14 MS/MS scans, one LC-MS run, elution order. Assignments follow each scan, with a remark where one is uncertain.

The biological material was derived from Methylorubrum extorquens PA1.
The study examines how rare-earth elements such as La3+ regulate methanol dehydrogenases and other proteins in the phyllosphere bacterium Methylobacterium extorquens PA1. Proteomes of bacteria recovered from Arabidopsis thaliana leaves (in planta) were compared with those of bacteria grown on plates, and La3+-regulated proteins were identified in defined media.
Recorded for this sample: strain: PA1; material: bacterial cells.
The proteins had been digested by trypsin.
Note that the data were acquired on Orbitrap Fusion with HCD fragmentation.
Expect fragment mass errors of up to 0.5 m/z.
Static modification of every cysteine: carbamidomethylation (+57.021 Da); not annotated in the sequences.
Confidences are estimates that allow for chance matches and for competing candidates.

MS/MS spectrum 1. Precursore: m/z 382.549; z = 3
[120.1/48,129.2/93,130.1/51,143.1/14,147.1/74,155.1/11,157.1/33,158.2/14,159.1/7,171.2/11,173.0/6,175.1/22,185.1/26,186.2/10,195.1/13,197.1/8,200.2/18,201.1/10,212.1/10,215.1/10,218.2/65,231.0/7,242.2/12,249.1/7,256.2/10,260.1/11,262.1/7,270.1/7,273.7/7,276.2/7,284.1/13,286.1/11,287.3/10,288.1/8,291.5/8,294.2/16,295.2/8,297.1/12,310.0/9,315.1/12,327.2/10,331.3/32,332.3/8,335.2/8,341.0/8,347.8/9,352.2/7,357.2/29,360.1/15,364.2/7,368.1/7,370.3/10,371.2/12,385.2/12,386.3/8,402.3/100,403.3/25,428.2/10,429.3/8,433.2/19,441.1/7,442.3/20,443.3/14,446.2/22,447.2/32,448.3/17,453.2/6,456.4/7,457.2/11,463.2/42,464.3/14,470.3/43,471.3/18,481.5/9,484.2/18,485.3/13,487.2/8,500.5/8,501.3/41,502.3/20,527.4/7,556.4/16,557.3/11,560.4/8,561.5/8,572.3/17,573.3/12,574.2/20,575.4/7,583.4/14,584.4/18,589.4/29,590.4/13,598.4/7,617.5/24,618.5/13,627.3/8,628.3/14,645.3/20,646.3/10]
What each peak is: y1 147.1 | y2 218.2 | y3 331.3 | y4 402.3 | y5 501.3 | y6 572.3 | b2 260.1 | b4 446.2 | b5 574.2 | b6 645.3 | y1-H2O 129.2 | y4-NH3 385.2 | b4-H2O 428.2 | b6-H2O 627.3 | y4+i 403.3 | b5+i 575.4 | b6+i 646.3
Peptide call: KMGEQAVALAK [0.99]

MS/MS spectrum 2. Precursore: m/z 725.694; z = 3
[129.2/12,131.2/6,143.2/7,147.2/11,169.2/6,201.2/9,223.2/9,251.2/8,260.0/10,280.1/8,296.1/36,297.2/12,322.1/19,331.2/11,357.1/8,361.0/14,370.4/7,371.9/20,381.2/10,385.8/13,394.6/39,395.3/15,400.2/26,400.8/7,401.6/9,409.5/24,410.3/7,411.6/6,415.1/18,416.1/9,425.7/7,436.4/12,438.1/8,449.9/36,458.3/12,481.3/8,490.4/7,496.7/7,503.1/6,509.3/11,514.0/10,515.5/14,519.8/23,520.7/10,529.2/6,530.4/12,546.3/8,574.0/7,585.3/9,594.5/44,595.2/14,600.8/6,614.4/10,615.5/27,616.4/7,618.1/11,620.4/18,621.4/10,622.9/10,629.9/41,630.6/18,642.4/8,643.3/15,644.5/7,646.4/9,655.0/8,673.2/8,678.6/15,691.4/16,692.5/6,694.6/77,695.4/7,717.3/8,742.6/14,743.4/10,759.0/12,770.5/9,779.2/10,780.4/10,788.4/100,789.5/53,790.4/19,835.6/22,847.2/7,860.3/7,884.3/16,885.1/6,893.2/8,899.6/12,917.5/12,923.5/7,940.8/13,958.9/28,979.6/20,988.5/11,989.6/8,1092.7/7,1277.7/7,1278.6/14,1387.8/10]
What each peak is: none
Peptide call: not identified

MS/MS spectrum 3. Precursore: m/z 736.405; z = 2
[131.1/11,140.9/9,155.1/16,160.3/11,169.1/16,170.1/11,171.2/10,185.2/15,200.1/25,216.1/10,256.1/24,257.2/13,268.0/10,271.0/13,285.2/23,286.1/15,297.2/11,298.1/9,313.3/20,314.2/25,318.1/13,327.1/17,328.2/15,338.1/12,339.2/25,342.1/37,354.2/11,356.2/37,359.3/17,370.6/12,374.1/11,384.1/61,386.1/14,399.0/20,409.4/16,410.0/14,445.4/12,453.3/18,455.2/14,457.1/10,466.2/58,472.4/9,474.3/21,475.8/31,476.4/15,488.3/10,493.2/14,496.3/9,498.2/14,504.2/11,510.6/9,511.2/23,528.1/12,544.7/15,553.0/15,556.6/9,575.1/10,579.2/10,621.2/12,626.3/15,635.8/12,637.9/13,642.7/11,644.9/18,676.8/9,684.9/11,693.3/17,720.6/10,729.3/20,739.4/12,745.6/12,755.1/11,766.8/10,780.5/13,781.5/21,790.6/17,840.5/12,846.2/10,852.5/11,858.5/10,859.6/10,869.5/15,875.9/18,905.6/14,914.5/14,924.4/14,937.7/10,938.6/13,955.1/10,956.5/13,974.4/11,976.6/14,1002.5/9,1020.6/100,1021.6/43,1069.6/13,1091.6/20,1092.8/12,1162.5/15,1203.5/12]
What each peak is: none
Peptide call: none found

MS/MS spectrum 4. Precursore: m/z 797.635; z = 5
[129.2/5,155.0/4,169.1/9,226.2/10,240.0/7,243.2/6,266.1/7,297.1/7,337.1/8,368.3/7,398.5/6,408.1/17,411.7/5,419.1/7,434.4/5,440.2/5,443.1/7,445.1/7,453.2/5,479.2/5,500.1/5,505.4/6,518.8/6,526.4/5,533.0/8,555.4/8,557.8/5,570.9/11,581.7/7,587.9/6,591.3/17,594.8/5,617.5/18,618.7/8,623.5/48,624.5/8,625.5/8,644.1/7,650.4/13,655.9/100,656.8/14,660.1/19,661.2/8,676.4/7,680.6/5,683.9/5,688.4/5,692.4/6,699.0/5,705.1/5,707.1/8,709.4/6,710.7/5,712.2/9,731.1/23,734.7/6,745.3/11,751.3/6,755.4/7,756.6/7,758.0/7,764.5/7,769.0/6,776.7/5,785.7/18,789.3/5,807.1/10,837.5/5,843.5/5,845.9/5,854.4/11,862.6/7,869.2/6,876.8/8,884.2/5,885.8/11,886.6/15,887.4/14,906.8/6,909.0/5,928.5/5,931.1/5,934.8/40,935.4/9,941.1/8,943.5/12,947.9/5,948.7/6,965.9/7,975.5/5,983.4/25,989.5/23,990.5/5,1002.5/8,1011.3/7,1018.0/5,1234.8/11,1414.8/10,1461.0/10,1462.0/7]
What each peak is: none
Peptide call: unidentified

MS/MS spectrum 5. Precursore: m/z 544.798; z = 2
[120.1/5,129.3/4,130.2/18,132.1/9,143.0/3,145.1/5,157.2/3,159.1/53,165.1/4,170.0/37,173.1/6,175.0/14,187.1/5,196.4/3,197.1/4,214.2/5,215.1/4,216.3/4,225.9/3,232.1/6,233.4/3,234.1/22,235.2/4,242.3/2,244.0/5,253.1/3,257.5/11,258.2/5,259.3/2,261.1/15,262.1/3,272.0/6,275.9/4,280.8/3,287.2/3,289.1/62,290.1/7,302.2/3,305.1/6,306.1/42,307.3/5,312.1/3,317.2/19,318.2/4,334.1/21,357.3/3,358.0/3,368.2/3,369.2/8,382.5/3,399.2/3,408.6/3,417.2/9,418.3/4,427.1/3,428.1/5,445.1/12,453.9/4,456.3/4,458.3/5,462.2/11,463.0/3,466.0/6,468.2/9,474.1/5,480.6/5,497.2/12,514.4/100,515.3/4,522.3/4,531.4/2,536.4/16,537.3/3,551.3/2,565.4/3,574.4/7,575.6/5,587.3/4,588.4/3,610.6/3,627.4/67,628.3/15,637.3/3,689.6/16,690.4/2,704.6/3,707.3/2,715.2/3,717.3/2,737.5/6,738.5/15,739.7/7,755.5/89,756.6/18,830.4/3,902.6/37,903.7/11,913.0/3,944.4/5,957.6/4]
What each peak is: y1 175.0 | y3 417.2 | y4 514.4 | y5 627.4 | y6 755.5 | y7 902.6 | b2 334.1 | b3 462.2 | y2-NH3 287.2 | y3-H2O 399.2 | y6-H2O 737.5 | y6-NH3 738.5 | y6-H2O^2 369.2 | b3-NH3 445.1 | a2 306.1 | F immonium 120.1 | y4+i 515.3 | y5+i 628.3 | y6-NH3+i 739.7 | y6+i 756.6 | y7+i 903.7
Peptide call: WFQLPLER [0.95]

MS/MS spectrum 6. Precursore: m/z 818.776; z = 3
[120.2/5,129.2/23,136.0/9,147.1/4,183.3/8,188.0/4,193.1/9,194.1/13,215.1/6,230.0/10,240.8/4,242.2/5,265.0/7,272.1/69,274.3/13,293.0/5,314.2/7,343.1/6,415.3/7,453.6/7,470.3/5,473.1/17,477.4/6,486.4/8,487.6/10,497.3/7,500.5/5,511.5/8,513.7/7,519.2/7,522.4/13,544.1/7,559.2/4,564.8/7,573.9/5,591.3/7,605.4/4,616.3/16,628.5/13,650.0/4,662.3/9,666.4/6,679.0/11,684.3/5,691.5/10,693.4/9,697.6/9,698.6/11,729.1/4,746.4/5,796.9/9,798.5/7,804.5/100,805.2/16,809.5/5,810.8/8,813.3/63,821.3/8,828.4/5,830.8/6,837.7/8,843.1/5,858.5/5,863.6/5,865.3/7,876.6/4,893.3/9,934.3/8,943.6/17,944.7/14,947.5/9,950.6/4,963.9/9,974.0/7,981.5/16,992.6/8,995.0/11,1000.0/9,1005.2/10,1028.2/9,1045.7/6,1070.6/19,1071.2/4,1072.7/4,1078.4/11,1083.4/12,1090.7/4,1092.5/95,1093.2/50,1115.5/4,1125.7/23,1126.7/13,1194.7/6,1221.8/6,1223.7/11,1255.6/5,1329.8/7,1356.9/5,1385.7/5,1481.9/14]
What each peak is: none
Peptide call: unassigned

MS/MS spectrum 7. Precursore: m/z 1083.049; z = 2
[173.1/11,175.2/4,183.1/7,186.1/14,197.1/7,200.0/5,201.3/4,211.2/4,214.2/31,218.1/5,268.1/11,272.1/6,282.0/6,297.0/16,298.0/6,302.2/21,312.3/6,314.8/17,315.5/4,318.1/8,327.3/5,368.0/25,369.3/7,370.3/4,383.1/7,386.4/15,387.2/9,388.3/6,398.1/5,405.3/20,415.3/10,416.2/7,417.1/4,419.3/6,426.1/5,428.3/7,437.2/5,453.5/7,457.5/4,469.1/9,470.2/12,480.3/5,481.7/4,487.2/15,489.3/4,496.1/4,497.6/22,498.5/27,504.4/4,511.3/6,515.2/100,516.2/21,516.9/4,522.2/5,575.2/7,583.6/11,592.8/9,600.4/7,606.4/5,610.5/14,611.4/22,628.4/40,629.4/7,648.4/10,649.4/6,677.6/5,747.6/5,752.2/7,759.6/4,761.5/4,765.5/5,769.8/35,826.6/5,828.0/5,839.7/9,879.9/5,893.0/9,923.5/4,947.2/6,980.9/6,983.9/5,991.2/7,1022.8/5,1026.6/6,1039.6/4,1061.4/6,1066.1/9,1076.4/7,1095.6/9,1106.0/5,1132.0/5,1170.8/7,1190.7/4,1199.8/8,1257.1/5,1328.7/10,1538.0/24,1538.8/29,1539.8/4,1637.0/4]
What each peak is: y4 318.1 | y5 405.3 | y6 504.4 | y8 648.4 | y9 761.5 | y16 1538.0 | y16^2 769.8 | b2 214.2 | b4 386.4 | b5 515.2 | b6 628.4 | b2-NH3 197.1 | b3-H2O 297.0 | b6-H2O 610.5 | b6-NH3 611.4 | a6 600.4 | a2 or y2-H2O 186.1 | a5 or y6-NH3 487.2 | b5+i 516.2 | b6+i 629.4 | y8+i 649.4 | y16+i 1538.8
Peptide call: NVTAEIPLGTFTCISGVSGGGK [0.99]

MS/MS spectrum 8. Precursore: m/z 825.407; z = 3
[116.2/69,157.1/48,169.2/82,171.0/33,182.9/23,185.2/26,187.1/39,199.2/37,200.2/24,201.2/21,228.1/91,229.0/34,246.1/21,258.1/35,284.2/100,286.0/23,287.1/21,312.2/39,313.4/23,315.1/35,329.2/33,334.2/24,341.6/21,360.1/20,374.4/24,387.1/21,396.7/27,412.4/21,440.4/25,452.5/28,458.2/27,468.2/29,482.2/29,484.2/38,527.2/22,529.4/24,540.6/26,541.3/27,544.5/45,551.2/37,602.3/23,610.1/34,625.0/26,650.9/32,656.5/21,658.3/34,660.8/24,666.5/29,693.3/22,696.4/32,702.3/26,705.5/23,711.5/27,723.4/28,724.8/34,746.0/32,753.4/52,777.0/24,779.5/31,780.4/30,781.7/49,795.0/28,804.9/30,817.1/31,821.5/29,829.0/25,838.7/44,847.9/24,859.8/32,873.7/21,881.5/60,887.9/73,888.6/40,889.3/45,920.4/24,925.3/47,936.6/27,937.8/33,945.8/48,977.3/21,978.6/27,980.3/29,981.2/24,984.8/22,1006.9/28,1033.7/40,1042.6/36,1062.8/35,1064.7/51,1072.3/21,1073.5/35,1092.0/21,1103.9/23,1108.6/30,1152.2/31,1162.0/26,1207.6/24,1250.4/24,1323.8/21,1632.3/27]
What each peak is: y1 116.2 | y3 284.2 | y15^2 781.7 | y17^2 873.7 | y21^2 1073.5 | b3 258.1 | b4 329.2 | b6 529.4 | b19^2 925.3 | y2-H2O 169.2 | b8-H2O 711.5 | b18-H2O^2 847.9 | y2 or b2 187.1
Peptide call: ADAAAESLPSTDAVLDGQHVELPAP [0.90]

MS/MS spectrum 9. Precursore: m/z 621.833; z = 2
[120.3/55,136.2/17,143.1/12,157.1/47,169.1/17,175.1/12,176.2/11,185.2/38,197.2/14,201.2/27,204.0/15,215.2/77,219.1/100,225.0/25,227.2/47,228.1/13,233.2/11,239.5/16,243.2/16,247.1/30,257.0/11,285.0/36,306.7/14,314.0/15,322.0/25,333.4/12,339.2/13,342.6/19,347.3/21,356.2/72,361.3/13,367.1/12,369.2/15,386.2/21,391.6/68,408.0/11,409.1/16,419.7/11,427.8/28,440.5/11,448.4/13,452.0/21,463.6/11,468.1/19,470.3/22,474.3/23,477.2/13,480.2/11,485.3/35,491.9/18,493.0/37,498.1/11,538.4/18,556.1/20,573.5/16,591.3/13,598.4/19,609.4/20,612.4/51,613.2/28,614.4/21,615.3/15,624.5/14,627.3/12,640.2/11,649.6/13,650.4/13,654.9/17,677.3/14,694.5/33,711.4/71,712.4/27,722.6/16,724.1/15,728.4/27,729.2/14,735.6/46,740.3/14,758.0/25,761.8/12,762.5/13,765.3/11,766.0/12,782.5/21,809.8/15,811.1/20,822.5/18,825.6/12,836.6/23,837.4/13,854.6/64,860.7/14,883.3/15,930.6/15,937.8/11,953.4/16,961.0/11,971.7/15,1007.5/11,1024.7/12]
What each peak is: y2 219.1 | b2 243.2 | b5 556.1 | b6 627.3 | b7 740.3 | b8 854.6 | b9 953.4 | b2-H2O 225.0 | b5-H2O 538.4 | b6-H2O 609.4 | b10-NH3 1007.5 | a2 215.2 | precursor-H2O^2 612.4
Peptide call: ELPESALNVALS [0.90]

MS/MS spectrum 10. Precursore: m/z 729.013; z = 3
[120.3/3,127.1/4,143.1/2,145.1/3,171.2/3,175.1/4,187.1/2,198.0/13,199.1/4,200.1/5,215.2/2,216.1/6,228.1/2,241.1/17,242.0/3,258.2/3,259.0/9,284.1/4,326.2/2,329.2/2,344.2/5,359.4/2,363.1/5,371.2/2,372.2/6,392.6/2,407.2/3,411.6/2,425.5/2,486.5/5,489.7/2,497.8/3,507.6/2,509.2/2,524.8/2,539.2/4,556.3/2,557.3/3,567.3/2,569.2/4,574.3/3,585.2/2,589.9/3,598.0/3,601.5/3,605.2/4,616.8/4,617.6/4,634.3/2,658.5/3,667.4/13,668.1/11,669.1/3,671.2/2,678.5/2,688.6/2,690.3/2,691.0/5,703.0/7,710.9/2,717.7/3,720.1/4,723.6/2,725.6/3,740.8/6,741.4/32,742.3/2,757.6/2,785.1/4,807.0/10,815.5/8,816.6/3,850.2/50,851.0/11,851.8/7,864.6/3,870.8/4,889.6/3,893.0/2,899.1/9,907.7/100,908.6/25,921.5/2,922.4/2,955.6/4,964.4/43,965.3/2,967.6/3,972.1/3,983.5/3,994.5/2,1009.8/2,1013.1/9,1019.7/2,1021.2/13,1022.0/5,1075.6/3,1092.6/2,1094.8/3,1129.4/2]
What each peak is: none
Peptide call: unassigned

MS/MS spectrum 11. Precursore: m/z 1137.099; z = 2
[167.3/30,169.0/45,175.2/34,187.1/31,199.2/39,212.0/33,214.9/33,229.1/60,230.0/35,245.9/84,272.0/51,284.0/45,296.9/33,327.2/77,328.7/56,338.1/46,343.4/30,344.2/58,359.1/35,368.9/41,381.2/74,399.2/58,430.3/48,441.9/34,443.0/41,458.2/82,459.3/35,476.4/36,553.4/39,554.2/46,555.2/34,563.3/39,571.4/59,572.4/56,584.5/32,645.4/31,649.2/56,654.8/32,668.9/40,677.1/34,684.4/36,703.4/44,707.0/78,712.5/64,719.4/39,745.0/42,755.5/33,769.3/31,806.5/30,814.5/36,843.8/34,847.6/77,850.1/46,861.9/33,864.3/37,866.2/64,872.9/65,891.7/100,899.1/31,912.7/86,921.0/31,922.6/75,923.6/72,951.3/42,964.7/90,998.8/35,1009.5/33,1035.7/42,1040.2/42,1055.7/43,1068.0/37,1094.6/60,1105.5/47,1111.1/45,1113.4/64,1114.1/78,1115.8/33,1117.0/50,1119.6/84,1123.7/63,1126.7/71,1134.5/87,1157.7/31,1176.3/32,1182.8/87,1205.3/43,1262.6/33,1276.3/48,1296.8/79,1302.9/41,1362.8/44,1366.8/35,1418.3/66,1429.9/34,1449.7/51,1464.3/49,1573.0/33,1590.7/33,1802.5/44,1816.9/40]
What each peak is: y1 175.2 | y6 684.4 | y8 912.7 | y12 1296.8 | b11 1262.6 | y4 or b4 458.2 | y5 or b5 571.4
Peptide call: AKEELMQFDGLVVEILPDAR [0.98]

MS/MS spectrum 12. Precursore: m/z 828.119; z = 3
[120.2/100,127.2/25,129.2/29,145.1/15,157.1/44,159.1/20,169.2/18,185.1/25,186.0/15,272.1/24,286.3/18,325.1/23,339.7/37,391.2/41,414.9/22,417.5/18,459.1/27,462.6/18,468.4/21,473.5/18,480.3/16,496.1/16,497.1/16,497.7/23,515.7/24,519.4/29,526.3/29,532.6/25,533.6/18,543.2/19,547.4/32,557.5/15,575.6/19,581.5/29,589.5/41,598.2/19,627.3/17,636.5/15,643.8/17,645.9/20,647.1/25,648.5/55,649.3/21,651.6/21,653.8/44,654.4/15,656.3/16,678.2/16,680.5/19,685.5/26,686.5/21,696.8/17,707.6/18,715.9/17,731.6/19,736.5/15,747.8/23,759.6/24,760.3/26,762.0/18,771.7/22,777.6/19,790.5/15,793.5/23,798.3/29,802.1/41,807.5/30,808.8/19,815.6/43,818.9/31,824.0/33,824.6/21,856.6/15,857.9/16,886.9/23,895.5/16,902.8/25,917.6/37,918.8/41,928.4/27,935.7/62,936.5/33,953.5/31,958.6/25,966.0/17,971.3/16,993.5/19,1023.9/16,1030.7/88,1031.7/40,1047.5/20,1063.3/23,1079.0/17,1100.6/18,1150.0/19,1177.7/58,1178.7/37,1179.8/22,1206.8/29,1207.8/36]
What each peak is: y3 391.2 | y6 648.5 | y9 935.7 | y9^2 468.4 | y12 1206.8 | y13^2 653.8 | b10 917.6 | b11 1030.7 | b12 1177.7 | b12^2 589.5 | y1-H2O 129.2 | a2 157.1 | F immonium 120.2 | y6+i 649.3 | b11+i 1031.7 | b12+i 1178.7
Peptide call: AIDAAGHPALLFVDGVSSIGSLPFK [0.90]

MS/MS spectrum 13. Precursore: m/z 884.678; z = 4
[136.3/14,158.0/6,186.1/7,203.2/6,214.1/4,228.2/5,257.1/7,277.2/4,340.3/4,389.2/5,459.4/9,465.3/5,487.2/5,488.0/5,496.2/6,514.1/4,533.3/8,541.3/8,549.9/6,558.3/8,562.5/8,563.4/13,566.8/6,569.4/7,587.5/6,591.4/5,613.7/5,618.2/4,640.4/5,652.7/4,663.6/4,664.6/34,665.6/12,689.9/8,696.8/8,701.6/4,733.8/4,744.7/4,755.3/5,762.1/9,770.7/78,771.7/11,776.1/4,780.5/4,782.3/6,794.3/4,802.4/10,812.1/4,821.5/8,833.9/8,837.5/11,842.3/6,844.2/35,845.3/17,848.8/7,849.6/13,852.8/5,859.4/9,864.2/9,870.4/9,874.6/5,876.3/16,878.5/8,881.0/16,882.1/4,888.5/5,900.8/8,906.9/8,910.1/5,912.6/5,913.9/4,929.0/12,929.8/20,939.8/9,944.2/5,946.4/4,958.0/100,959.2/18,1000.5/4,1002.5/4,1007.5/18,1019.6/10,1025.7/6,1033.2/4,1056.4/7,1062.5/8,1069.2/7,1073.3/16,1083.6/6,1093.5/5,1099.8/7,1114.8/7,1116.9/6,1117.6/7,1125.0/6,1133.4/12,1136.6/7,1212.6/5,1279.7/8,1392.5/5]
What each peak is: y7 888.5 | y12^2 664.6 | y14^2 770.7 | y15^2 844.2 | y17^2 929.0 | y19^2 1007.5 | b2 186.1 | b3 257.1 | b5 487.2 | b6 558.3 | b13 1279.7 | b14 1392.5 | b23^2 1133.4 | y7-H2O 870.4 | Y immonium 136.3
Peptide call: NAAMVAGETGVDYLMVGGLFPDGVAPDAEEVRER [0.99]

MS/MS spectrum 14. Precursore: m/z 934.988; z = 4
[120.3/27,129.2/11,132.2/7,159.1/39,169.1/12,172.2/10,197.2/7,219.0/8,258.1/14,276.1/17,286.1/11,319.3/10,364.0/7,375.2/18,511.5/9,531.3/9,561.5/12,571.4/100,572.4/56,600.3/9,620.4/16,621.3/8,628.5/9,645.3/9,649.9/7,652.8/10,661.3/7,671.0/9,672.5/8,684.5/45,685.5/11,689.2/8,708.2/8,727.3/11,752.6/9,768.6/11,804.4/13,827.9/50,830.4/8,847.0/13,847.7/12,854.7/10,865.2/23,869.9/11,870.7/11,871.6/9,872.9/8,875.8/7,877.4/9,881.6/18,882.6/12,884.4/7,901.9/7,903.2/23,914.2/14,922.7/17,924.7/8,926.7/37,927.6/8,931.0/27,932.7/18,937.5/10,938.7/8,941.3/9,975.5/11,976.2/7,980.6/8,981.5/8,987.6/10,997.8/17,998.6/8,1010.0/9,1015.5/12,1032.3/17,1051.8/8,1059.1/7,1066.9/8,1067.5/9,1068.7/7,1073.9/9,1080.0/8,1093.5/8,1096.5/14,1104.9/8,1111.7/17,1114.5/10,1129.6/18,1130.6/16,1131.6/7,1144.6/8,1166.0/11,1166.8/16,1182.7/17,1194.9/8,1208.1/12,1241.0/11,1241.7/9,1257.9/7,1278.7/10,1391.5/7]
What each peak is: y2 276.1 | y3 375.2 | y5 571.4 | y6 684.5 | y10 1129.6 | y11 1257.9 | y30^3 1104.9 | b8 884.4 | b11 1182.7 | b18^2 975.5 | b19^2 1032.3 | b23^2 1241.0 | y1-H2O 129.2 | b9-NH3 980.6 | b10 or y10-H2O 1111.7 | F immonium 120.3 | W immonium 159.1 | y6+i 685.5 | y10+i 1130.6
Peptide call: (pyro)-QKVSESIEINAPADKVWAIVGNFQDGSWIPVVEK [0.99]